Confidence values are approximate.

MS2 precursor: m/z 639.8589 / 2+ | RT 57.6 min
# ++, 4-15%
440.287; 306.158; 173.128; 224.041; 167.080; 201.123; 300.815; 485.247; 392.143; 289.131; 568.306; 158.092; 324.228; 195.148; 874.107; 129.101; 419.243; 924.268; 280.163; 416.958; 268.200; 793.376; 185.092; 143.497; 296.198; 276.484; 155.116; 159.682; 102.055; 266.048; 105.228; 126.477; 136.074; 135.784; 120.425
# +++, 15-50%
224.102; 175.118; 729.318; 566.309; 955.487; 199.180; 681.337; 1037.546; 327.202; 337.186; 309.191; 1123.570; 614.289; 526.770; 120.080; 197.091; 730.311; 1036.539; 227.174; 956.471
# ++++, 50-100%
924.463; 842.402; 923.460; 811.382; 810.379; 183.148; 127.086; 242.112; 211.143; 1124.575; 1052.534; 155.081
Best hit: LLPLIDEFYR [secure]
Monoisotopic mass: 1277.7020 Da; Mass error: +1.0 ppm; Matched intensity: 26%; Bond coverage: 7 of 9; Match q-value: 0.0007; Residues the ladder does not order: F8-Y9
Assignments: 102.055 is E immonium; 120.080 is F immonium; 136.074 is Y immonium; 158.092 is y1-17; 175.118 is y1; 199.180 is a2; 227.174 is b2; 324.228 is b3; 392.143 is int. DEF; 485.247 is y3; 526.770 is y8^2; 614.289 is y4; 729.318 is y5; 842.402 is y6; 955.487 is y7; 1052.534 is y8
Likely interfering peptide: GPSLLEDFIMR [z=2] - 155.081 is b2; 242.112 is b3; 306.158 is y2; 419.243 is y3; 566.309 is y4; 681.337 is y5; 810.379 is y6; 923.460 is y7; 1036.539 is y8; 1123.570 is y9

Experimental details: Protease for the digest: trypsin. Analysis was carried out on Q Exactive HF.